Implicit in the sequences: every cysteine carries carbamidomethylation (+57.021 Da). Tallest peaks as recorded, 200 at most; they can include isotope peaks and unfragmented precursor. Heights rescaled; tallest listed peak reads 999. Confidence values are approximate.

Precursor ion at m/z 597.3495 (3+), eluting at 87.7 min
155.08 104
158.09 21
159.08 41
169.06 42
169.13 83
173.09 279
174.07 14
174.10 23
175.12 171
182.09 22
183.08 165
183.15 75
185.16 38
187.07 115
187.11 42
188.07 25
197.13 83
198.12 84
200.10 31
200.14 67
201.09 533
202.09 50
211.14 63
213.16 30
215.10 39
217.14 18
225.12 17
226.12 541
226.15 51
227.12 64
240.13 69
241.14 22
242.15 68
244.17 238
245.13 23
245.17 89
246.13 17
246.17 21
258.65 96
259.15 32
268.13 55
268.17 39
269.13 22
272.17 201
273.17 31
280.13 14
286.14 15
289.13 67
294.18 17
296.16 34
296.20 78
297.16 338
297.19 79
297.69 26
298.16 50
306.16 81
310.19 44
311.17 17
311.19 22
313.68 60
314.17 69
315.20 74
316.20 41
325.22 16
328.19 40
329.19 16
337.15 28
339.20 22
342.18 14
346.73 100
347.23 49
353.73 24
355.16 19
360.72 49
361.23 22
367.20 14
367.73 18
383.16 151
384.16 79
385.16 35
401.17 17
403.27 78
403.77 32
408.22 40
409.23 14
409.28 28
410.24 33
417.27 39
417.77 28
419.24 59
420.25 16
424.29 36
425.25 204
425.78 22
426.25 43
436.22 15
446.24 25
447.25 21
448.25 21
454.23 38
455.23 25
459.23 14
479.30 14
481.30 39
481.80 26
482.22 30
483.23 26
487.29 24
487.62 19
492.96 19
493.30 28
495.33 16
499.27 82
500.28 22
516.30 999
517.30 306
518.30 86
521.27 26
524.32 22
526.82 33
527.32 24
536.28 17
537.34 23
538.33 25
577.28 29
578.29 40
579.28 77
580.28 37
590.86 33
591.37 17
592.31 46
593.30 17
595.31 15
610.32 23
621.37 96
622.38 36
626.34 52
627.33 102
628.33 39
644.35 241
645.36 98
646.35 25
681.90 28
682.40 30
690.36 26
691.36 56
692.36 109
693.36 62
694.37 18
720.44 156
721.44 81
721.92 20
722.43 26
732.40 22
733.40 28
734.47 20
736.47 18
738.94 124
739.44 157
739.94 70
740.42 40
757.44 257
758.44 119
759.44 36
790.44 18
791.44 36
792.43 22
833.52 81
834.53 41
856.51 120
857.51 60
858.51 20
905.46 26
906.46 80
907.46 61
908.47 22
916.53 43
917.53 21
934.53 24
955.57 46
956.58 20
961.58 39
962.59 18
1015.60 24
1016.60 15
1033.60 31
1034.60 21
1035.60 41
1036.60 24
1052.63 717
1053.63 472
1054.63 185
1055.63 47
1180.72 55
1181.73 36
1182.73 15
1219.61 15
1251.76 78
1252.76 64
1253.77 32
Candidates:
1. EALPQAKPVVLQPIMR	0.99
Formula: C81H140N22O21S
Mass error: -1.0 ppm
Explained intensity: 67%
Backbone bonds with an ion: 13 of 15
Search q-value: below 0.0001
Protein match: Elongation factor G (SPO3533, Q5LMN0)
Location: 563-578
Taxon: Ruegeria pomeroyi
Neutral mass: 1789.027 Da
Matched peaks: {"175.12": "y1", "306.16": "y2", "419.24": "y3", "516.30": "y4", "258.65": "y4++", "644.35": "y5", "757.44": "y6", "856.51": "y7", "955.57": "y8", "1052.63": "y9", "526.82": "y9++", "1180.72": "y10", "590.86": "y10++", "1251.76": "y11", "738.94": "y13++", "492.96": "y13+++", "201.09": "b2", "314.17": "b3", "610.32": "b6", "934.53": "b9", "1033.60": "b10", "158.09": "y1-NH3", "289.13": "y2-NH3", "499.27": "y4-NH3", "627.33": "y5-NH3", "1035.60": "y9-NH3", "681.90": "y12-NH3++", "183.08": "b2-H2O", "296.16": "b3-H2O", "521.27": "b5-H2O", "592.31": "b6-H2O", "916.53": "b9-H2O", "1015.60": "b10-H2O", "173.09": "a2", "169.13": "internal-PV-CO", "183.15": "internal-LP-CO", "185.16": "internal-VL-CO", "197.13": "internal-PV", "198.12": "internal-PQ-CO", "200.10": "internal-QA", "200.14": "internal-AK", "211.14": "internal-LP", "213.16": "internal-VL", "217.14": "internal-IM-CO", "226.12": "internal-PQ", "242.15": "internal-LQ", "245.13": "internal-IM", "296.20": "internal-PVV", "297.16": "internal-PQA", "297.19": "internal-AKP", "325.22": "internal-KPV", "339.20": "internal-LPQ", "342.18": "internal-PIM", "409.28": "internal-PVVL", "410.24": "internal-ALPQ", "424.29": "internal-KPVV", "425.25": "internal-PQAK", "537.34": "internal-PVVLQ", "621.37": "internal-PQAKPV", "174.10": "a2 isotope", "202.09": "b2 isotope", "227.12": "internal-PQ isotope", "259.15": "y4++ isotope", "298.16": "internal-PQA isotope", "420.25": "y3 isotope", "493.30": "y13+++ isotope", "500.28": "y4-NH3 isotope", "517.30": "y4 isotope", "527.32": "y9++ isotope", "591.37": "y10++ isotope", "628.33": "y5-NH3 isotope", "645.36": "y5 isotope", "646.35": "y5 2nd isotope", "682.40": "y12-NH3++ isotope", "739.44": "y13++ isotope", "739.94": "y13++ 2nd isotope", "758.44": "y6 isotope", "759.44": "y6 2nd isotope", "857.51": "y7 isotope", "858.51": "y7 2nd isotope", "917.53": "b9-H2O isotope", "956.58": "y8 isotope", "1016.60": "b10-H2O isotope", "1034.60": "b10 isotope", "1036.60": "y9-NH3 isotope", "1053.63": "y9 isotope", "1054.63": "y9 2nd isotope", "1055.63": "y9 3rd isotope", "1181.73": "y10 isotope", "1182.73": "y10 2nd isotope", "1252.76": "y11 isotope", "1253.77": "y11 2nd isotope"}

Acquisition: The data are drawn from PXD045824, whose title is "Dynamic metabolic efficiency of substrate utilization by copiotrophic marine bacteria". Organisms in this study: Alteromonas macleodii and Ruegeria pomeroyi DSS-3. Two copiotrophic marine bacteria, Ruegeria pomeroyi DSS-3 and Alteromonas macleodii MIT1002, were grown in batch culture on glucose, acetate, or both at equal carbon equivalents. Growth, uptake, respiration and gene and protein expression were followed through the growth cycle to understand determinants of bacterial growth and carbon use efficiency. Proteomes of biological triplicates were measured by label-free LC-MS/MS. The sample: strain: DSS-3; material: cells; medium: acetate. enzyme=trypsin. Instrument: Orbitrap Fusion.